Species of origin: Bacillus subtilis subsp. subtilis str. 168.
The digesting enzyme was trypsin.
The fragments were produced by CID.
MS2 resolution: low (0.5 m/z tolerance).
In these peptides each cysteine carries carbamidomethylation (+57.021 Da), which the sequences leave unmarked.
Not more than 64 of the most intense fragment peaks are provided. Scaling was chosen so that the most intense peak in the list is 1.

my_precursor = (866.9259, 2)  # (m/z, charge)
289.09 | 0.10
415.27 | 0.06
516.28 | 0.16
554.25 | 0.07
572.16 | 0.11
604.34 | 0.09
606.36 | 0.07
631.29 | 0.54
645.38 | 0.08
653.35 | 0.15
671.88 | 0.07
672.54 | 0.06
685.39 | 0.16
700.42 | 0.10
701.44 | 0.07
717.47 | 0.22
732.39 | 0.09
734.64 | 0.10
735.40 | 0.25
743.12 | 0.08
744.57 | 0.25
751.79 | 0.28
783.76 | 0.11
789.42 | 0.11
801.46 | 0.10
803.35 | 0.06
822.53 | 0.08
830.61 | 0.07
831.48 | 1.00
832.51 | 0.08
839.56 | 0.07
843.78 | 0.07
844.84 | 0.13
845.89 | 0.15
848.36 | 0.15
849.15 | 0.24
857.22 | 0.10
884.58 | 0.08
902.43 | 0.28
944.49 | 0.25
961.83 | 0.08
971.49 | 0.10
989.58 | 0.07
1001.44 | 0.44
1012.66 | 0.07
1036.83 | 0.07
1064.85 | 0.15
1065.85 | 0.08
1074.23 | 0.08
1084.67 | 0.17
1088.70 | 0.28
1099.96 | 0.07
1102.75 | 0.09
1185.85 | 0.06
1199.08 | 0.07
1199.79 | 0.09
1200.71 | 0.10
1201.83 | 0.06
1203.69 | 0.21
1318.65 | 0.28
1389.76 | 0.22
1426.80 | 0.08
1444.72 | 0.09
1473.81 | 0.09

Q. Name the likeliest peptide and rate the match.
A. MVIADDSGLSIDNLGGR
Certainty: firm

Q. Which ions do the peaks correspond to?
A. y8 (831.48), y6 (631.29), y10 (1001.44), y13 (1318.65), y11 (1088.70), b9 (902.43), y7 (744.57), y9 (944.49), y14 (1389.76), y12 (1203.69), b11-H2O (1084.67), y5 (516.28), b8 (789.42), y3 (289.09), y16²⁺ (801.46), b10-H2O (971.49), b14 (1444.72), a15 (1473.81), b7 (732.39), b11 (1102.75), b14-H2O (1426.80), b9-H2O (884.58), y8 M+1 (832.51), b6 (645.38), b10 (989.58), b4 (415.27)

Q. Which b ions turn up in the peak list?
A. b4, b6, b7, b8, b9, b10, b11 and b14.

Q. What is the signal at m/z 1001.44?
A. Ion: y10. m/z: 1001.44. Corresponds to the last 10 residues (GLSIDNLGGR), charge 1+.

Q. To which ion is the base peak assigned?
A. You are looking at y8 at m/z 831.48, which corresponds to the last 8 residues (SIDNLGGR), charge 1+.

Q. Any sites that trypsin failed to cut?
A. No site was missed.